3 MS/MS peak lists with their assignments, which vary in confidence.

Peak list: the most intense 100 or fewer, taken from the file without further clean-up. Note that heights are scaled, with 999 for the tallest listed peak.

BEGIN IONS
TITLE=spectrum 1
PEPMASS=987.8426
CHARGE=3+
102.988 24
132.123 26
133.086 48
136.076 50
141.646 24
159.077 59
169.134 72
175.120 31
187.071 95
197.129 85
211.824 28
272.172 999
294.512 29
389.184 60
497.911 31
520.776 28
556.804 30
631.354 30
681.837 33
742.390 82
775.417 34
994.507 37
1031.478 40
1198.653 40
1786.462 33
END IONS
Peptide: DAEGNLM(+15.99)PLTSHTLAPVPVFIGGAGLDPR (weak, 60%)
Assigned peaks:
mz,ion
159.077,a(2)
169.134,internal-PV-CO
175.120,y(1)
187.071,b(2)
197.129,internal-PV
272.172,y(2)
742.390,y(8)
1198.653,y(12)

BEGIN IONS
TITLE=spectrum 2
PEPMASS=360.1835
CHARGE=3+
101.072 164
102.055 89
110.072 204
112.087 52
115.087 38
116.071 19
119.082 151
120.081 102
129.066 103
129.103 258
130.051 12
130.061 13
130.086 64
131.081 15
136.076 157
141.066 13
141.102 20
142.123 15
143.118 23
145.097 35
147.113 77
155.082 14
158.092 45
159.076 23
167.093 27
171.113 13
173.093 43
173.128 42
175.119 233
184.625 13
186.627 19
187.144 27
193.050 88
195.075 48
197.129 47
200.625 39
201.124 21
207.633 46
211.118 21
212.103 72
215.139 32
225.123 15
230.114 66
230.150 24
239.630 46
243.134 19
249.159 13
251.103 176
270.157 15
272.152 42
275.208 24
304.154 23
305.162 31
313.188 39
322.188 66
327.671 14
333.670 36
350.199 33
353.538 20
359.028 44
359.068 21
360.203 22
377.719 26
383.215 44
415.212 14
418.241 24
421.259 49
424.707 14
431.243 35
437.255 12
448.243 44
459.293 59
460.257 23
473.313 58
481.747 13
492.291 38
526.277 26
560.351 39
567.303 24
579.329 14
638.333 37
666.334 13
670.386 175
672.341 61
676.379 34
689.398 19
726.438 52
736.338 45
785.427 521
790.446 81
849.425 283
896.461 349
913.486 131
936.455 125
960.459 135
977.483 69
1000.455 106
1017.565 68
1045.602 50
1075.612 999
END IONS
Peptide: TQLEEM(+15.99)RR (strong, 90%)
Matched intensity: 29%
Protein's organism: Trypanosoma brucei
Order not fixed by the main ion series: M6-R7
Assigned peaks:
mz,ion
101.072,imm Q
102.055,imm E
112.087,imm R-NH3
158.092,y(1)-NH3
175.119,y(1)
207.633,y(3)-CH4SO^2
212.103,b(2)-H2O
230.114,b(2)
239.630,y(3)^2
272.152,y(4)-CH4SO^2
304.154,y(4)^2
672.341,y(5)-CH4SO
736.338,y(5)
785.427,y(6)-CH4SO
849.425,y(6)
913.486,y(7)-CH4SO
960.459,y(7)-NH3
977.483,y(7)

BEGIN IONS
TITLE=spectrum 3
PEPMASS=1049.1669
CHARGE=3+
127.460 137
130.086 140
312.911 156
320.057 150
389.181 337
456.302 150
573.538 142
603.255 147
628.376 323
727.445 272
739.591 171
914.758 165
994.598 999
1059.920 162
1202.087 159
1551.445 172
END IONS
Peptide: GSDIEELTVFEESHNAM(+15.99)MDPAVVTALPAR (very weak, 30%); alternatively GSDIEELTVFEESHNAMM(+15.99)DPAVVTALPAR (very weak, 30%)
These differ only in where the modification sits.
Assigned peaks, taking the likeliest candidate:
mz,ion
456.302,y(4)
628.376,y(6)
727.445,y(7)
994.598,y(10)

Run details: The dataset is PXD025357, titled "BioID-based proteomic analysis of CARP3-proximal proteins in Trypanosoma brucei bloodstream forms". The sample was prepared from Trypanosoma brucei. The enzyme used for digestion was trypsin. The instrument was Q Exactive. Processing: isotope clusters collapsed and converted to charge 1; other peaks left as measured.